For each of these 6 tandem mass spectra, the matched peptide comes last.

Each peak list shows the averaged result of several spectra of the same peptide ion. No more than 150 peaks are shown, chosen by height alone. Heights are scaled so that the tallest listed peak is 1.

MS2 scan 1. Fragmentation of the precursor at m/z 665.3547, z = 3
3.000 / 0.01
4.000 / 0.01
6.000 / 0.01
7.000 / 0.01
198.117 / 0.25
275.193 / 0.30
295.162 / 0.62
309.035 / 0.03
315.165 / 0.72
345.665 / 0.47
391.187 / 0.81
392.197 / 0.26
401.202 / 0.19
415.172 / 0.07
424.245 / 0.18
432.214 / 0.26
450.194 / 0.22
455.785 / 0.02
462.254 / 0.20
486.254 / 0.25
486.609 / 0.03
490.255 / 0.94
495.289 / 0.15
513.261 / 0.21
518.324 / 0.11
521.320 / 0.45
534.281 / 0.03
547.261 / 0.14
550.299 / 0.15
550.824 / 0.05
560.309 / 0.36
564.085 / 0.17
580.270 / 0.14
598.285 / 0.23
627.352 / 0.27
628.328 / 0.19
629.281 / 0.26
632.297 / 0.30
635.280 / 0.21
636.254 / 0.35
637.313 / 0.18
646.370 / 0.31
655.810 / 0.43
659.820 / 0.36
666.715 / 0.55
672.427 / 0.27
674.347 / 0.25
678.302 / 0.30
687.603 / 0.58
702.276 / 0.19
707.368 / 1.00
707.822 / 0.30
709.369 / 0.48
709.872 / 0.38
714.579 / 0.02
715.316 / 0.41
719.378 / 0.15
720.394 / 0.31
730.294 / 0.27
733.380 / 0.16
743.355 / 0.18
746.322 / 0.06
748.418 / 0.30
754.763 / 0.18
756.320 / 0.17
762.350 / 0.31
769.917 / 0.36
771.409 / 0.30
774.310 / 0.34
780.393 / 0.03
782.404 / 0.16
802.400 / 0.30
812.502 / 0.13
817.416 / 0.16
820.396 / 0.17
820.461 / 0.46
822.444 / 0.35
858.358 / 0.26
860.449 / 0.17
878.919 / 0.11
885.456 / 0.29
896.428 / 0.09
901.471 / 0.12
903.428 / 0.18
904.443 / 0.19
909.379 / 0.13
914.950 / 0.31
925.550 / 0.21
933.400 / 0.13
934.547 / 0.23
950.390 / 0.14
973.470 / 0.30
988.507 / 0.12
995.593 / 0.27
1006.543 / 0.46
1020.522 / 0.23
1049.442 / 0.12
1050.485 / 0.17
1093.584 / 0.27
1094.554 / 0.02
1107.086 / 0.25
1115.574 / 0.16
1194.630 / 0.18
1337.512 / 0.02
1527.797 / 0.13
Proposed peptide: GSVAYVPQVSWIFNATVR
How sure: 99%
Close rivals: none
PTMs: none; Order not fixed by the main ion series: G1-A4, Y5-V6, N14-R18
Peak labels: 560.309 = y5; 707.368 = y6; 820.461 = y7; 1006.543 = y8; 1093.584 = y9; 709.369 = y12++; 315.165 = b4; 674.347 = b7; 802.400 = b8; 901.471 = b9; 988.507 = b10; 709.872 = y12++ isotope

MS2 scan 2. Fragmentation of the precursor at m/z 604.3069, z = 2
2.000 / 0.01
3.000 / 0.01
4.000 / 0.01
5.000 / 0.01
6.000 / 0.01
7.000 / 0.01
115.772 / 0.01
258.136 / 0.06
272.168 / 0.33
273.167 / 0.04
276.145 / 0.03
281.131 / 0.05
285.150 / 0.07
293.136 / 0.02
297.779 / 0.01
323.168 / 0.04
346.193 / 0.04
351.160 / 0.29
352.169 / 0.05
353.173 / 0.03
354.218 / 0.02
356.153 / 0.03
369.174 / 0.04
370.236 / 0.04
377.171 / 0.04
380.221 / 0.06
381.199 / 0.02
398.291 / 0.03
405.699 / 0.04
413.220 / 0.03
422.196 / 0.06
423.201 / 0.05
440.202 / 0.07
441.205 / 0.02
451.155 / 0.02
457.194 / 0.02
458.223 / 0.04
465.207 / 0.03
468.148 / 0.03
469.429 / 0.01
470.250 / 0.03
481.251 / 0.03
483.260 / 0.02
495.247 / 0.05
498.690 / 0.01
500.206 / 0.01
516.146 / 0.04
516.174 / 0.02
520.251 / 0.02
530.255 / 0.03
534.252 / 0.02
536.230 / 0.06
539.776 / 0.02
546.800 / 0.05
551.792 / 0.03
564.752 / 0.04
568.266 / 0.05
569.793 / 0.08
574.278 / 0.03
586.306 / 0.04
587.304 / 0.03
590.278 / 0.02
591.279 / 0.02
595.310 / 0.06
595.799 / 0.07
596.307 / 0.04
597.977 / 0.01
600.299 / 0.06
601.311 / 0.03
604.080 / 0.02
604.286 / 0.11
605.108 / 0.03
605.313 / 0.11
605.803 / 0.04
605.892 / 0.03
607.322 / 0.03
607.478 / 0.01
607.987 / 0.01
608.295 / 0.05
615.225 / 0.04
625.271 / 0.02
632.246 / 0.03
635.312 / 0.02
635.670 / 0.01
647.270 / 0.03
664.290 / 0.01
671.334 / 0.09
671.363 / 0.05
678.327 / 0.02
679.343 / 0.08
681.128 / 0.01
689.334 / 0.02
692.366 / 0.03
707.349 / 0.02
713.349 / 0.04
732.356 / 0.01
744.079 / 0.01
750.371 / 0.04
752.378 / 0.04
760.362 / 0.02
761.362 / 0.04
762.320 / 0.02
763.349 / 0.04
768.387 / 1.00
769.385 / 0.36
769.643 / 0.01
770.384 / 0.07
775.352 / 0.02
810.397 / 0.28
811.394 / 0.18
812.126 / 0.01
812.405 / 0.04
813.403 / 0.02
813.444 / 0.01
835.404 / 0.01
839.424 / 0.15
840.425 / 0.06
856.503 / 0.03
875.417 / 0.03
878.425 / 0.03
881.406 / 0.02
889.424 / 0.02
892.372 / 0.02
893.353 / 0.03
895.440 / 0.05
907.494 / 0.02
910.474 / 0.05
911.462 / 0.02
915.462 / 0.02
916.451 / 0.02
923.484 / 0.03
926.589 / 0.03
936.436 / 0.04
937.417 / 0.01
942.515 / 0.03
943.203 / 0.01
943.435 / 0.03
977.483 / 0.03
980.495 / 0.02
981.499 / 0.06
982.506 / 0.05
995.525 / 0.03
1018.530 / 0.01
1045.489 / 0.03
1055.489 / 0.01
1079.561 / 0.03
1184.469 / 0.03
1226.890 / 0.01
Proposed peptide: EPAAAPAAAADPR
How sure: 99%
Close rivals: none
PTMs: none; Order not fixed by the main ion series: A10-D11, P12-R13
Peak labels: 272.168 = y2; 458.223 = y4; 600.299 = y6; 671.334 = y7; 768.387 = y8; 839.424 = y9; 910.474 = y10; 981.499 = y11; 539.776 = y12++; 369.174 = b4; 440.202 = b5; 608.295 = b7; 679.343 = b8; 750.371 = b9; 936.436 = b11; 351.160 = b4-H2O; 422.196 = b5-H2O; 590.278 = b7-H2O; 732.356 = b9-H2O; 595.799 = precursor-NH3++; 285.150 = internal AAAA; 273.167 = y2 isotope; 352.169 = b4-H2O isotope; 441.205 = b5 isotope; 596.307 = precursor-NH3++ isotope; 601.311 = y6 isotope; 769.385 = y8 isotope; 770.384 = y8 2nd isotope; 840.425 = y9 isotope; 982.506 = y11 isotope

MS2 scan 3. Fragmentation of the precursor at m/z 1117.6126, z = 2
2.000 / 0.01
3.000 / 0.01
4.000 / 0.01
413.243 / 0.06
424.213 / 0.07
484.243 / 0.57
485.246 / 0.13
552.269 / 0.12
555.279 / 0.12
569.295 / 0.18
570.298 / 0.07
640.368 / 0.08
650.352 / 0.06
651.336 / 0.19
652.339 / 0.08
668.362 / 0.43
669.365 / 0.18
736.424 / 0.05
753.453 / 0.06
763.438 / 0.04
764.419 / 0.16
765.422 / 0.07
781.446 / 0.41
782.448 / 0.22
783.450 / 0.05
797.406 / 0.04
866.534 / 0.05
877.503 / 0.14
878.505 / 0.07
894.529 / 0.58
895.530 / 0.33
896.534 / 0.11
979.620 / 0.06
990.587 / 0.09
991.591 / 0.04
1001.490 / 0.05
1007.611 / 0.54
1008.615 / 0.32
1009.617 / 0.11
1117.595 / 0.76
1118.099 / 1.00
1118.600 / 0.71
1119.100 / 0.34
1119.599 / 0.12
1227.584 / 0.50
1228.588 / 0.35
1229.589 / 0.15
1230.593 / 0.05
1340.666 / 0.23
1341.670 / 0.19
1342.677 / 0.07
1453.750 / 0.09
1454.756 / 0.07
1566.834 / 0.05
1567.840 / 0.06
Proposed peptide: GGLNVGAVLILPEGFELAPPDR
How sure: 90%
Close rivals: none
PTMs: none; Order not fixed by the main ion series: G1-A7, P12-E13, G14-F15, P19-R22
Peak labels: 484.243 = y4; 555.279 = y5; 797.406 = y7; 1001.490 = y9; 1227.584 = y11; 1340.666 = y12; 1453.750 = y13; 569.295 = b7; 668.362 = b8; 781.446 = b9; 894.529 = b10; 1007.611 = b11; 1566.834 = b16; 424.213 = b5-NH3; 552.269 = b7-NH3; 650.352 = b8-H2O; 651.336 = b8-NH3; 763.438 = b9-H2O; 764.419 = b9-NH3; 877.503 = b10-NH3; 990.587 = b11-NH3; 640.368 = a8; 753.453 = a9; 866.534 = a10; 979.620 = a11; 1117.595 = precursor++; 485.246 = y4 isotope; 570.298 = b7 isotope; 652.339 = b8-NH3 isotope; 669.365 = b8 isotope; 765.422 = b9-NH3 isotope; 782.448 = b9 isotope; 783.450 = b9 2nd isotope; 878.505 = b10-NH3 isotope; 895.530 = b10 isotope; 896.534 = b10 2nd isotope; 991.591 = b11-NH3 isotope; 1008.615 = b11 isotope; 1009.617 = b11 2nd isotope; 1118.099 = precursor++ isotope; 1118.600 = precursor++ 2nd isotope; 1119.100 = precursor++ 3rd isotope; 1228.588 = y11 isotope; 1229.589 = y11 2nd isotope; 1230.593 = y11 3rd isotope; 1341.670 = y12 isotope; 1342.677 = y12 2nd isotope; 1454.756 = y13 isotope; 1567.840 = b16 isotope

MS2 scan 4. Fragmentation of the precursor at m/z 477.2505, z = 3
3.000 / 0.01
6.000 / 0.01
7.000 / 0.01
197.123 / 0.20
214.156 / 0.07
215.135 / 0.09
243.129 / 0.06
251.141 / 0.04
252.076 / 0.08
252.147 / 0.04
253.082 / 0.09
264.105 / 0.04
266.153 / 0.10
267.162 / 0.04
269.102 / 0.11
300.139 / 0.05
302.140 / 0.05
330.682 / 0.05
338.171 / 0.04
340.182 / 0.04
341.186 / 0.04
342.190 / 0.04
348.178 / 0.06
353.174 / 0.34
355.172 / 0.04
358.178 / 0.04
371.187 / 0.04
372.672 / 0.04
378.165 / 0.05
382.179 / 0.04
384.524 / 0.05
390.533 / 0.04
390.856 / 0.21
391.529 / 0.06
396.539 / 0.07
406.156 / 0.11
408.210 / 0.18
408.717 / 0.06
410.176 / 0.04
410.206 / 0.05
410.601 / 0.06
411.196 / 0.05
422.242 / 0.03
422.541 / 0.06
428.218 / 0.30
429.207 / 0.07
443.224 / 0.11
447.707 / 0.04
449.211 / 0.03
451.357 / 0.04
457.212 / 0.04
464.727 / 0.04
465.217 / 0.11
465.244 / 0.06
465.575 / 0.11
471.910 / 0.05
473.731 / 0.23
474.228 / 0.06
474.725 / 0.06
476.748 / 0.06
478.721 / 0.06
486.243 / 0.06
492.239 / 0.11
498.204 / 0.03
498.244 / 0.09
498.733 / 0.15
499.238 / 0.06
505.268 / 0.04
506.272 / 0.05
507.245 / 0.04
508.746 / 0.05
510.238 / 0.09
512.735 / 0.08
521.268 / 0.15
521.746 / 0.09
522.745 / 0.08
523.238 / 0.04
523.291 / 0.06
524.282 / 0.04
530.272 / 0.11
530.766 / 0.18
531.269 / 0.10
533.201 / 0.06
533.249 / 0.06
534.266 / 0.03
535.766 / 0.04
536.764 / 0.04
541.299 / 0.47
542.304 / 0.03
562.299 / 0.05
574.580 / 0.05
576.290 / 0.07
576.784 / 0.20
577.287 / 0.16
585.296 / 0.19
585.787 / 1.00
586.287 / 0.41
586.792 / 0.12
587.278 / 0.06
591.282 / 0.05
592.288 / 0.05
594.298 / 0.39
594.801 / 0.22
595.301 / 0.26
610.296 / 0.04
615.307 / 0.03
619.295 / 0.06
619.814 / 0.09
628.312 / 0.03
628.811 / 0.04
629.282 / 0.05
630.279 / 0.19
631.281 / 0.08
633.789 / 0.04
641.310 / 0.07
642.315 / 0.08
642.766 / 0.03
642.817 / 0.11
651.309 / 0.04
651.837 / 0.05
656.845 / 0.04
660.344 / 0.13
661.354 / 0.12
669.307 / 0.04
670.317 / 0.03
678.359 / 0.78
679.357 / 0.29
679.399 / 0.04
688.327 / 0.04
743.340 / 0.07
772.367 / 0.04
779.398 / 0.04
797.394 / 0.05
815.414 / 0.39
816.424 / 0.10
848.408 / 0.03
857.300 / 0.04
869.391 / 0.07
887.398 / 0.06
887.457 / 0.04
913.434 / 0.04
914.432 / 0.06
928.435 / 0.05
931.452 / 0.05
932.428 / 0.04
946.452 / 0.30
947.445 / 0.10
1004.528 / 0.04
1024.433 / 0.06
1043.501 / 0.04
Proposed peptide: EIQIMHHLSGHK
How sure: 99%
Close rivals: none
PTMs: none; Order not fixed by the main ion series: E1-I2, S9-H11
Peak labels: 428.218 = y4; 541.299 = y5; 678.359 = y6; 815.414 = y7; 408.210 = y7++; 946.452 = y8; 473.731 = y8++; 530.272 = y9++; 594.298 = y10++; 396.539 = y10+++; 243.129 = b2; 371.187 = b3; 615.307 = b5; 642.315 = b11++; 266.153 = y2-H2O; 410.206 = y4-H2O; 411.196 = y4-NH3; 523.291 = y5-H2O; 660.344 = y6-H2O; 330.682 = y6-H2O++; 797.394 = y7-H2O; 928.435 = y8-H2O; 464.727 = y8-H2O++; 465.217 = y8-NH3++; 521.268 = y9-H2O++; 585.296 = y10-H2O++; 585.787 = y10-NH3++; 353.174 = b3-H2O; 536.764 = b9-NH3++; 633.789 = b11-NH3++; 215.135 = a2; 269.102 = internal MH; 338.171 = internal HLS; 382.179 = internal IMH; 406.156 = internal MHH; 510.238 = internal QIMH; 408.717 = y7++ isotope; 474.228 = y8++ isotope; 474.725 = y8++ 2nd isotope; 542.304 = y5 isotope; 586.287 = y10-NH3++ isotope; 586.792 = y10-NH3++ 2nd isotope; 594.801 = y10++ isotope; 595.301 = y10++ 2nd isotope; 642.817 = b11++ isotope; 679.357 = y6 isotope; 816.424 = y7 isotope; 947.445 = y8 isotope

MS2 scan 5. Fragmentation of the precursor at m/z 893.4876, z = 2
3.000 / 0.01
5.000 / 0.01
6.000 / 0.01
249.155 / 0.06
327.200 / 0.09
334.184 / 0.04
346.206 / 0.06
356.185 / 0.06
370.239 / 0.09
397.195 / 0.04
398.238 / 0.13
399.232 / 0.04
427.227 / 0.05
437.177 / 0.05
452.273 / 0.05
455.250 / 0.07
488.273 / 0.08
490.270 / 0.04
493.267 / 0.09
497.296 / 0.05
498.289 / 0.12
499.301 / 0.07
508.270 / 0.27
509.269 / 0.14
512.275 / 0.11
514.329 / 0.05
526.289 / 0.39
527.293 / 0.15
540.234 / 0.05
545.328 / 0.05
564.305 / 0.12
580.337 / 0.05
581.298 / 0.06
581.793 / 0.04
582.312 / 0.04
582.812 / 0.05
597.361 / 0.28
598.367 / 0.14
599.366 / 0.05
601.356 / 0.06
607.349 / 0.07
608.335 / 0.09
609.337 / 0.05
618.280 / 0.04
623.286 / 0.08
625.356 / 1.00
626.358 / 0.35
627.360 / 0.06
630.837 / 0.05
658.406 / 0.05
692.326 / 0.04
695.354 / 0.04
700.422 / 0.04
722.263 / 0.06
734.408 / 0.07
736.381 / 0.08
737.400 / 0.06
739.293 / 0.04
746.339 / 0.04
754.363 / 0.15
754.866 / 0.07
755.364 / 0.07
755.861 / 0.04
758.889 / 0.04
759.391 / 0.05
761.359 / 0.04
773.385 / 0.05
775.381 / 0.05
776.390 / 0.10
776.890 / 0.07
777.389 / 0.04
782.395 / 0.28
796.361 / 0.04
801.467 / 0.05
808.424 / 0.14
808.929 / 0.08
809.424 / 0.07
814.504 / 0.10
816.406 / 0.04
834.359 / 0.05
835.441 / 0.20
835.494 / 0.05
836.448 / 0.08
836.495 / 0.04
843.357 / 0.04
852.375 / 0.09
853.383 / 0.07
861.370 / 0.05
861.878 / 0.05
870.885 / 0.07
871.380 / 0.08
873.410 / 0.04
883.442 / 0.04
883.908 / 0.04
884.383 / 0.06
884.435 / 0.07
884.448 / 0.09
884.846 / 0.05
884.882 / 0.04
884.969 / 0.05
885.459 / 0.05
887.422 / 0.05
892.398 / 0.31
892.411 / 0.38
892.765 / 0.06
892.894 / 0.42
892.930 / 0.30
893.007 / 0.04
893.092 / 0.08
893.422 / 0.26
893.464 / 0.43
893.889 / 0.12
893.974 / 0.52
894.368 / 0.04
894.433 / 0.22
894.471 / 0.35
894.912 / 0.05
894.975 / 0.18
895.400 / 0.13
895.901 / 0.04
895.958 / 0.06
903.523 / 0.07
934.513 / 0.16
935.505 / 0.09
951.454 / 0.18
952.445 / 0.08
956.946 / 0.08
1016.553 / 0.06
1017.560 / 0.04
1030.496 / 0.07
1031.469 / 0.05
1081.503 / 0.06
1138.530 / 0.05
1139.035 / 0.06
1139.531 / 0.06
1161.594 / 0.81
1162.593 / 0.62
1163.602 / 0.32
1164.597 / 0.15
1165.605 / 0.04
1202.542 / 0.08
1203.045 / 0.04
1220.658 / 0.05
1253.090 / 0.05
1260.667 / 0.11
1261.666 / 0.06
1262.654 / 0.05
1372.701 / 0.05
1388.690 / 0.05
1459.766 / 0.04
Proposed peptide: GIVGAQVPLGC(cam)GLAFAQK
How sure: 99%
Close rivals: none
PTMs: carbamidomethylation on C11; Order not fixed by the main ion series: G1-I2, P8-L9, G10-C11, G12-L13, A16-K18
Peak labels: 346.206 = y3; 493.267 = y4; 564.305 = y5; 734.408 = y7; 951.454 = y9; 1161.594 = y11; 581.298 = y11++; 1260.667 = y12; 630.837 = y12++; 1388.690 = y13; 1459.766 = y14; 758.889 = y15++; 808.424 = y16++; 327.200 = b4; 398.238 = b5; 526.289 = b6; 625.356 = b7; 835.494 = b9; 508.270 = b6-H2O; 607.349 = b7-H2O; 608.335 = b7-NH3; 370.239 = a5; 498.289 = a6; 597.361 = a7; 884.969 = precursor-NH3++; 893.464 = precursor++; 356.185 = internal VGAQ; 499.301 = a6 isotope; 509.269 = b6-H2O isotope; 527.293 = b6 isotope; 581.793 = y11++ isotope; 598.367 = a7 isotope; 599.366 = a7 2nd isotope; 609.337 = b7-NH3 isotope; 626.358 = b7 isotope; 627.360 = b7 2nd isotope; 759.391 = y15++ isotope; 808.929 = y16++ isotope; 809.424 = y16++ 2nd isotope; 836.495 = b9 isotope; 885.459 = precursor-NH3++ isotope; 893.974 = precursor++ isotope; 894.471 = precursor++ 2nd isotope; 894.975 = precursor++ 3rd isotope; 952.445 = y9 isotope; 1162.593 = y11 isotope; 1163.602 = y11 2nd isotope; 1164.597 = y11 3rd isotope; 1261.666 = y12 isotope; 1262.654 = y12 2nd isotope

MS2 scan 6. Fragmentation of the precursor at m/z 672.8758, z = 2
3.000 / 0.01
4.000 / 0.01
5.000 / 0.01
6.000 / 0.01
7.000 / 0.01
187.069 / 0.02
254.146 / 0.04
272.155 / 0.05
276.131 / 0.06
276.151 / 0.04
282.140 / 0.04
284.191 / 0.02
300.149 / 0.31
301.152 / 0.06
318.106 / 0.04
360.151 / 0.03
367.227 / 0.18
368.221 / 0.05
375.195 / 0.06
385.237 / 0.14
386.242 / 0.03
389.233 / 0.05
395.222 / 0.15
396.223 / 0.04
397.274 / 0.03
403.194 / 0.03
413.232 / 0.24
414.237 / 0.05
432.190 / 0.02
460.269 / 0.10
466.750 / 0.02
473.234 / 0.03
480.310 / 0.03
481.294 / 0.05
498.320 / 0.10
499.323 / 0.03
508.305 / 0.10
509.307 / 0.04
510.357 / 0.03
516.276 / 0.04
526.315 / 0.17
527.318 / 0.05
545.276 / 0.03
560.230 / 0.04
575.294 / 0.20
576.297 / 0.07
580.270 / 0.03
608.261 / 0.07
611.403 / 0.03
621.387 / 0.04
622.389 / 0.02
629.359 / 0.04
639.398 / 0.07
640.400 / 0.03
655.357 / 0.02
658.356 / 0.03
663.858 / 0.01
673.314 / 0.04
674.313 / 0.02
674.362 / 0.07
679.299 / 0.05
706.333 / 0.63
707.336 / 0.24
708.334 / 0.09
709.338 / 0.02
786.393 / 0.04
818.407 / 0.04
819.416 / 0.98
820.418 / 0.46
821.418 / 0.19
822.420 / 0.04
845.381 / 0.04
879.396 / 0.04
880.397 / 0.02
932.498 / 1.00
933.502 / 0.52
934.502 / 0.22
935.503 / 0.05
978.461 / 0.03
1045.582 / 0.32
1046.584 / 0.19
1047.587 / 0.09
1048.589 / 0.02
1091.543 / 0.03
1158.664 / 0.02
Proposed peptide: EGLILLMDAIEK
How sure: 99%
Close rivals: none
PTMs: none; Order not fixed by the main ion series: E1-G2, E11-K12
Peak labels: 276.151 = y2; 389.233 = y3; 460.269 = y4; 575.294 = y5; 706.333 = y6; 819.416 = y7; 932.498 = y8; 466.750 = y8++; 1045.582 = y9; 1158.664 = y10; 187.069 = b2; 300.149 = b3; 413.232 = b4; 526.315 = b5; 639.398 = b6; 282.140 = b3-H2O; 395.222 = b4-H2O; 508.305 = b5-H2O; 621.387 = b6-H2O; 272.155 = a3; 385.237 = a4; 498.320 = a5; 611.403 = a6; 663.858 = precursor-H2O++; 284.191 = internal GLI; 318.106 = internal MDA; 360.151 = internal LMD; 397.274 = internal GLIL; 473.234 = internal LLMD; 301.152 = b3 isotope; 386.242 = a4 isotope; 396.223 = b4-H2O isotope; 414.237 = b4 isotope; 499.323 = a5 isotope; 509.307 = b5-H2O isotope; 527.318 = b5 isotope; 576.297 = y5 isotope; 622.389 = b6-H2O isotope; 640.400 = b6 isotope; 707.336 = y6 isotope; 708.334 = y6 2nd isotope; 709.338 = y6 3rd isotope; 820.418 = y7 isotope; 821.418 = y7 2nd isotope; 822.420 = y7 3rd isotope; 933.502 = y8 isotope; 934.502 = y8 2nd isotope; 935.503 = y8 3rd isotope; 1046.584 = y9 isotope; 1047.587 = y9 2nd isotope; 1048.589 = y9 3rd isotope

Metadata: Biological source: Zea mays. Fragmentation: CID.